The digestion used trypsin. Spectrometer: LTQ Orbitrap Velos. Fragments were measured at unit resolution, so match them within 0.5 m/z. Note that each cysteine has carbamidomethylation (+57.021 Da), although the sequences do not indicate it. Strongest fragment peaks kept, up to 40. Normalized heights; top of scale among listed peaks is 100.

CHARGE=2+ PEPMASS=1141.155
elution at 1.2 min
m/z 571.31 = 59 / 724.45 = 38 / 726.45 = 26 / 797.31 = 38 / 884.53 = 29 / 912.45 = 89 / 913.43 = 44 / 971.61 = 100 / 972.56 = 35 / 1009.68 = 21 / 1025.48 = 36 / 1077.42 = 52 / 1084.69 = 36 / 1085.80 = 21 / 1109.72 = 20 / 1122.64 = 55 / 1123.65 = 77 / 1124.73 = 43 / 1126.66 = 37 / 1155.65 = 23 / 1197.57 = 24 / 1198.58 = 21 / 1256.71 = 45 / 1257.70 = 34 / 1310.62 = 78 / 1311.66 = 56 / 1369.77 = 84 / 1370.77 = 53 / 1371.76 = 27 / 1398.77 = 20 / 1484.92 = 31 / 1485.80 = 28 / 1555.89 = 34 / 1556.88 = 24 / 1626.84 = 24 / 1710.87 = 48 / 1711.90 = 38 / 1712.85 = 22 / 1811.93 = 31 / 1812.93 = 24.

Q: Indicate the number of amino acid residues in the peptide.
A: Residues: 22.

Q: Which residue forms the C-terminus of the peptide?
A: K, that is, lysine.

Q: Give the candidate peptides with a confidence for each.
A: KLLDNAAADLTAISGQKPLITK
Reliability: confident
Alternative assignments: nothing close

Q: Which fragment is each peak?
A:
571.31,y5
884.53,y8
971.61,y9
1084.69,y10
1155.65,y11
1256.71,y12
1369.77,y13
1484.92,y14
1555.89,y15
1626.84,y16
1811.93,y18
726.45,b7
797.31,b8
912.45,b9
1025.48,b10
1126.66,b11
1197.57,b12
1310.62,b13
1710.87,b17
913.43,b9 13C
972.56,y9 13C
1085.80,y10 13C
1198.58,b12 13C
1257.70,y12 13C
1311.66,b13 13C
1370.77,y13 13C
1485.80,y14 13C
1556.88,y15 13C
1711.90,b17 13C
1812.93,y18 13C

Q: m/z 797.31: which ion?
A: m/z: 797.31 | Ion: b8 | Description: the first 8 residues (KLLDNAAA), charge 1+

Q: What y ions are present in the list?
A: y5, y8, y9, y10, y11, y12, y13, y14, y15, y16 and y18.

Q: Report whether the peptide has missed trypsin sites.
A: Total missed: 1 (after K1).

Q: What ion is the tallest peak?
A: m/z 971.61 is labelled y9, which refers to the last 9 residues (SGQKPLITK), charge 1+.